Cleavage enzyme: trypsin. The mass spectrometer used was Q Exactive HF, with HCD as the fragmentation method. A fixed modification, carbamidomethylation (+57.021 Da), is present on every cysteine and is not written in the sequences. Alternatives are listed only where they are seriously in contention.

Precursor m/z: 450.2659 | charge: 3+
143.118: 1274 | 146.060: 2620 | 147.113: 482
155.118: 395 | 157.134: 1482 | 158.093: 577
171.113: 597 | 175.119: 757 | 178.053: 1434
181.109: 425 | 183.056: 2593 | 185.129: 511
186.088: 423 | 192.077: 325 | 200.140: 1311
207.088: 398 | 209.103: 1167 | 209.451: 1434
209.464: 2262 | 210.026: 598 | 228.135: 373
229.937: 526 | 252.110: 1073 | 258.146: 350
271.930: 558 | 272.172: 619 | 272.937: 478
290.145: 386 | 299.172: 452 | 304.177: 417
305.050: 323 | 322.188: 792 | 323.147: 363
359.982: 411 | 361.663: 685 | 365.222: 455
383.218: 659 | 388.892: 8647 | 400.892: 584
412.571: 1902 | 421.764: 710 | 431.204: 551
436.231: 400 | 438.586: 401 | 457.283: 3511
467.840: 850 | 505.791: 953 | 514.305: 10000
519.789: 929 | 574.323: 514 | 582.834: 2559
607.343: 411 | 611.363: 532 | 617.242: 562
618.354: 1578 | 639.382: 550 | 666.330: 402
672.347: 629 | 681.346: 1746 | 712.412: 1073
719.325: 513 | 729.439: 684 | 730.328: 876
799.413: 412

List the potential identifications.
LAHNAITSLRPR
Posterior probability: 99%
Competing matches: -

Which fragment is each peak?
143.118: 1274 [unknown] | 146.060: 2620 [unknown] | 147.113: 482 [unknown]
155.118: 395 [unknown] | 157.134: 1482 [a2] | 158.093: 577 [y1-NH3]
171.113: 597 [unknown] | 175.119: 757 [y1] | 178.053: 1434 [unknown]
181.109: 425 [unknown] | 183.056: 2593 [unknown] | 185.129: 511 [b2]
186.088: 423 [unknown] | 192.077: 325 [unknown] | 200.140: 1311 [unknown]
207.088: 398 [unknown] | 209.103: 1167 [unknown] | 209.451: 1434 [unknown]
209.464: 2262 [unknown] | 210.026: 598 [unknown] | 228.135: 373 [unknown]
229.937: 526 [unknown] | 252.110: 1073 [unknown] | 258.146: 350 [unknown]
271.930: 558 [unknown] | 272.172: 619 [y2] | 272.937: 478 [unknown]
290.145: 386 [unknown] | 299.172: 452 [internal NAI] | 304.177: 417 [b3-H2O]
305.050: 323 [unknown] | 322.188: 792 [b3] | 323.147: 363 [internal AHN]
359.982: 411 [unknown] | 361.663: 685 [unknown] | 365.222: 455 [y6²⁺]
383.218: 659 [unknown] | 388.892: 8647 [y10³⁺] | 400.892: 584 [unknown]
412.571: 1902 [y11³⁺] | 421.764: 710 [y7²⁺] | 431.204: 551 [unknown]
436.231: 400 [b4] | 438.586: 401 [unknown] | 457.283: 3511 [y8²⁺]
467.840: 850 [unknown] | 505.791: 953 [y9-NH3²⁺] | 514.305: 10000 [y9²⁺]
519.789: 929 [unknown] | 574.323: 514 [y10-NH3²⁺] | 582.834: 2559 [y10²⁺]
607.343: 411 [unknown] | 611.363: 532 [y5-NH3] | 617.242: 562 [unknown]
618.354: 1578 [y11²⁺] | 639.382: 550 [unknown] | 666.330: 402 [unknown]
672.347: 629 [unknown] | 681.346: 1746 [unknown] | 712.412: 1073 [y6-NH3]
719.325: 513 [unknown] | 729.439: 684 [y6] | 730.328: 876 [unknown]
799.413: 412 [unknown]